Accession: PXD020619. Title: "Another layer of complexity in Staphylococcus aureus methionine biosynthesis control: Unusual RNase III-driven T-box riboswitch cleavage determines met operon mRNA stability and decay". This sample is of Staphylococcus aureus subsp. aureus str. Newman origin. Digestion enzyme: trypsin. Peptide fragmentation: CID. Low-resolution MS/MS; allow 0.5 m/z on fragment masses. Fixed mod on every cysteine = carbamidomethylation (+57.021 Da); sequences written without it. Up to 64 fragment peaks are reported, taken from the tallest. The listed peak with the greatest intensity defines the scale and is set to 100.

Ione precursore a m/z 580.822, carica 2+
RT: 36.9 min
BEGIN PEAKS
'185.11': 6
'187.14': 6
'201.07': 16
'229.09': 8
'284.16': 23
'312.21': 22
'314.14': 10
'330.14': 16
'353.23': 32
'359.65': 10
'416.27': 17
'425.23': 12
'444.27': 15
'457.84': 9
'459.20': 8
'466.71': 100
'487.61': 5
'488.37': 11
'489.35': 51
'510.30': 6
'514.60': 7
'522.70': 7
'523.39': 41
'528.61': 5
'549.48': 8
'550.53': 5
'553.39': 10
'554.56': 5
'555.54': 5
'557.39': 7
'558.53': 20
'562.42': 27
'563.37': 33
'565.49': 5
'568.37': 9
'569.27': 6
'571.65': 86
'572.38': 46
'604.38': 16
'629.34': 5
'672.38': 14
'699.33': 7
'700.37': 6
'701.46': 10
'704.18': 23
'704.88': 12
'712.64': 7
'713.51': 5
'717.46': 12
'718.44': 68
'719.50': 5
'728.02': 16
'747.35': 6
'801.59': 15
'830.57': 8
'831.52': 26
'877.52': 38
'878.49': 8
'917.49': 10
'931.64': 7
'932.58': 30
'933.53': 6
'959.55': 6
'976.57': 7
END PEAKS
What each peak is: 185.11: y1, 353.23: y3, 489.35: y4, 604.38: y5, 718.44: y6, 359.65: y6++, 831.52: y7, 416.27: y7++, 932.58: y8, 466.71: y8++, 523.39: y9++, 229.09: b2, 330.14: b3, 557.39: b5, 672.38: b6, 976.57: b9, 457.84: y8-H2O++, 312.21: b3-H2O, 425.23: b4-H2O, 959.55: b9-NH3, 201.07: a2, 571.65: precursor-H2O++, 719.50: y6 isotope, 933.53: y8 isotope
Shortlist:
1) DITINDK(+8)PAR(+10): secure
Formula: C36[13C]12H83N9[15N]6O17; Explained intensity: 56%; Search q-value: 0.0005; Organism: Staphylococcus aureus; Neutral mass: 1159.629 Da; Residues the ladder does not order: P8-A9